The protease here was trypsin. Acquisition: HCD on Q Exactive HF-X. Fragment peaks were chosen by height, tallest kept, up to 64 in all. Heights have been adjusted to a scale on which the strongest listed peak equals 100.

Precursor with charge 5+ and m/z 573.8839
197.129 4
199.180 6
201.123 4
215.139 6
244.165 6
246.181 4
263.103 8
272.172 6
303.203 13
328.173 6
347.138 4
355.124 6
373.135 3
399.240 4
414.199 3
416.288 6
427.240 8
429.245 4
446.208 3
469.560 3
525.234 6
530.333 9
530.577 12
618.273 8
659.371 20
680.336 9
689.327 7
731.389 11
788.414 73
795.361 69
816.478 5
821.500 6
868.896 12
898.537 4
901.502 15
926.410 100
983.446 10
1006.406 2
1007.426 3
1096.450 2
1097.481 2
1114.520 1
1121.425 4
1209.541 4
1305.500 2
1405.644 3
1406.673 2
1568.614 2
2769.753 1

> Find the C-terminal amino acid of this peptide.
Lysine, i.e. K.

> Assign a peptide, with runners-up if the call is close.
KRPSFDDRLEDDDFDLIEENLGVK, probability 99%

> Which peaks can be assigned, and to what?
246.181 y(2), 263.103 internal-FD, 303.203 y(3), 355.124 internal-EEN-H2O, 373.135 internal-EEN, 414.199 internal-ENLG, 416.288 y(4), 530.333 y(5), 530.577 b(13)+++, 659.371 y(6), 680.336 b(11)++, 731.389 b(6), 788.414 y(7), 795.361 b(13)++, 868.896 b(14)++, 901.502 y(8), 926.410 b(15)++